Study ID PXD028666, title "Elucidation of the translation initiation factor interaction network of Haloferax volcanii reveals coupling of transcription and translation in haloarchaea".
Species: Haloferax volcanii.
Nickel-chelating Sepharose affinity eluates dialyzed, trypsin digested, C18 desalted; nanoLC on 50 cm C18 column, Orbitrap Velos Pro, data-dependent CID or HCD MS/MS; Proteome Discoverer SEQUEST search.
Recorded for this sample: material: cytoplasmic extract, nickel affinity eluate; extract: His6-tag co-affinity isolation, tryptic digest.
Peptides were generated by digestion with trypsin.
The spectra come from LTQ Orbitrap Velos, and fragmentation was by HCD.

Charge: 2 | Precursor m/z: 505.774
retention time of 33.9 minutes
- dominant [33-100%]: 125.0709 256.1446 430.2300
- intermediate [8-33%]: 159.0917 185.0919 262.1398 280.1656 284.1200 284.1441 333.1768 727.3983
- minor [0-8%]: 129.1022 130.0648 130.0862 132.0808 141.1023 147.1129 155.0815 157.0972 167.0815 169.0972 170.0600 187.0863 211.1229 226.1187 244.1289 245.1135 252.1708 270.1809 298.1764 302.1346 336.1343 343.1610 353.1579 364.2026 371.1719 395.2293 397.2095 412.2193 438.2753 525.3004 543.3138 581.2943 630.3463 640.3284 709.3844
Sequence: PWPSIPADK - good
PTMs: none
Theoretical neutral mass: 1009.5233 Da
Share of listed intensity explained: 73%
Backbone bonds with an ion: 7 of 8
Protein's organism: Haloferax volcanii
Neutral mass: 1009.533 Da
Specificity: one end was not made by the enzyme
Order not shown by the fragments: P1-W2
Assignments: y1 (147.1129), y2 (262.1398), y3 (333.1768), y4 (430.2300), y5 (543.3138), y6 (630.3463), y7 (727.3983), y7++ (364.2026), y1-H2O (129.1022), y1-NH3 (130.0862), y2-H2O (244.1289), y2-NH3 (245.1135), y4-H2O (412.2193), y5-H2O (525.3004), y7-H2O (709.3844), a2 (256.1446), internal PA-CO (141.1023), internal PS-CO (157.0972), internal PS-H2O (167.0815), internal PA (169.0972), internal PS (185.0919), internal PSI-H2O (280.1656), internal PSI (298.1764), internal WPS-H2O (353.1579), internal WPS (371.1719), internal PSIP (395.2293), internal IPAD (397.2095), internal PSIPAD (581.2943), immonium W (159.0917)